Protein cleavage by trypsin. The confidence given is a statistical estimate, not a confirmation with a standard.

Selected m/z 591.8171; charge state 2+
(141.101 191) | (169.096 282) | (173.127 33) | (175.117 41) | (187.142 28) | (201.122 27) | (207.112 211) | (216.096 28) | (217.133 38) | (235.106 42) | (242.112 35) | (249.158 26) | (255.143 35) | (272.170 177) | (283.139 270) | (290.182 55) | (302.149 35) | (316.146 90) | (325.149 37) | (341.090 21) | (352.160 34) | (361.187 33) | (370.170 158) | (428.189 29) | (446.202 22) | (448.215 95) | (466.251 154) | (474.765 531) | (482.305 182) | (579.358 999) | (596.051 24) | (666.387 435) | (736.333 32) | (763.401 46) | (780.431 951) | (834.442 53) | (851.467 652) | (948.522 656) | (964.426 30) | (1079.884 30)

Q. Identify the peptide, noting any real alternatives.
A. YAPANSPPLPR (99%)

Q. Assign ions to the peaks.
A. 141.101 is internal-AP-CO, 169.096 is internal-AP, 175.117 is y1, 207.112 is a2, 235.106 is b2, 255.143 is y2-NH3, 272.170 is y2, 283.139 is internal-PAN, 290.182 is y5++, 370.170 is internal-PANS, 466.251 is y9-NH3++, 474.765 is y9++, 482.305 is y4, 579.358 is y5, 666.387 is y6, 763.401 is y7-NH3, 780.431 is y7, 834.442 is y8-NH3, 851.467 is y8, 948.522 is y9

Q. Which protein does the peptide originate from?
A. RNA-binding protein-like protein (At4g28990, F4JM55), residues 232 to 242 (not unique: other genes encoding it, 2).

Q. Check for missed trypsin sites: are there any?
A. The peptide contains none.

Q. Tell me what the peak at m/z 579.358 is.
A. Ion: y5. m/z: 579.358. Corresponds to the last 5 residues (PPLPR), charge 1+.